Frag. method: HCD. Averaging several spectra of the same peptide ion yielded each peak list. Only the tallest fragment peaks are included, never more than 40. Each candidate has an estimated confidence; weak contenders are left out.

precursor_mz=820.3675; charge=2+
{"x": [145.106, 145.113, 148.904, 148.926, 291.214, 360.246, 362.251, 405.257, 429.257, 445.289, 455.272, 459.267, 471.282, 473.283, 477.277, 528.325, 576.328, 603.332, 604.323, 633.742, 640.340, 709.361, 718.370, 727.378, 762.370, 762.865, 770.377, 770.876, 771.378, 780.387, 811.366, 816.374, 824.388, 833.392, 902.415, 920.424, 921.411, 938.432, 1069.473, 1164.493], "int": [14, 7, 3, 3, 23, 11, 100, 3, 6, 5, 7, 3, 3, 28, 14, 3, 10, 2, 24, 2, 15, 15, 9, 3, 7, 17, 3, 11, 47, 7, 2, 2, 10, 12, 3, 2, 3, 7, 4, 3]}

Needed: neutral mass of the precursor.
Neutral mass: 1638.720 Da; formula: (m/z − 1.00728) × 2.

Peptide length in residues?
11 residues.

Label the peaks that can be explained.
291.214 y1 +K[iTRAQ4plex]; 362.251 y2 +A; 477.277 y3 +D; 640.340 y4 +Y; 473.283 b3 +[iTRAQ4plex]-LTN; 604.323 b4 +M; 718.370 b5 +N; 833.392 b6 +D; 459.267 y3-H2O; 709.361 y5-H3PO4; 824.388 y6-H3PO4; 938.432 y7-H3PO4; 1069.473 y8-H3PO4; 455.272 b3-H2O; 902.415 b7-H3PO4; 445.289 a3; 576.328 a4; 771.378 precursor-H3PO4^2; 811.366 precursor-H2O^2; 145.106 whole tag

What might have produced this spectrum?
  [iTRAQ4plex]-LTNMNDS[Phospho]YDAK[iTRAQ4plex] (prob. 0.99)

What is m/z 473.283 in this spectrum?
The peak at m/z 473.283 is the ion b3, which here means the first 3 residues (LTN), charge 1+.

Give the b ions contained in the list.
b3, b4, b5 and b6.

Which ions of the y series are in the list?
y1, y2, y3 and y4.